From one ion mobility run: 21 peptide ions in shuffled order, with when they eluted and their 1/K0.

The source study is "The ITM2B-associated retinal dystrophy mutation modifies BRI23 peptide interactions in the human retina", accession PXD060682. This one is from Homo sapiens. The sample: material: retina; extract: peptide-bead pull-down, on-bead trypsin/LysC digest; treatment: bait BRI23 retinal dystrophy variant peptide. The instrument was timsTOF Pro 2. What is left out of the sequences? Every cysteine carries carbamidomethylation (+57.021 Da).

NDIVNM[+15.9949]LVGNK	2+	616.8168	34.8	0.912
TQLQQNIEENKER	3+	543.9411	9.8	0.844
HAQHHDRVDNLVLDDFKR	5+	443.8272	18.6	0.797
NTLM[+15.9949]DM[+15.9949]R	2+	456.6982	17.2	0.786
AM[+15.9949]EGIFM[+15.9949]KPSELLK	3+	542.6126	34.8	0.845
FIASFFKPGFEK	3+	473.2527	19.9	0.789
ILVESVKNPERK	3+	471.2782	11.0	0.777
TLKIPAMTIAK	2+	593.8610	27.3	0.982
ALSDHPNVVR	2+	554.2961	9.6	0.905
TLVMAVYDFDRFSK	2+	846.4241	36.7	1.167
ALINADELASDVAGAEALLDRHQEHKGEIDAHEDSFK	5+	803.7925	40.5	1.025
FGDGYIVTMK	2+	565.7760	26.7	0.903
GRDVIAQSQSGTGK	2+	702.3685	6.5	0.975
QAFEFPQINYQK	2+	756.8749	33.1	1.040
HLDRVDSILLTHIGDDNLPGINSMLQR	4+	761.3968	39.1	1.008
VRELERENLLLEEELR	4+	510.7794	29.4	0.817
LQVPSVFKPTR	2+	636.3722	26.4	0.957
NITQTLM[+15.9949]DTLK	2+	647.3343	36.6	0.957
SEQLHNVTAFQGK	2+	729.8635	14.5	1.009
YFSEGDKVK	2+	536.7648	8.8	0.881
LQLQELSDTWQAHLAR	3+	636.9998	35.1	0.914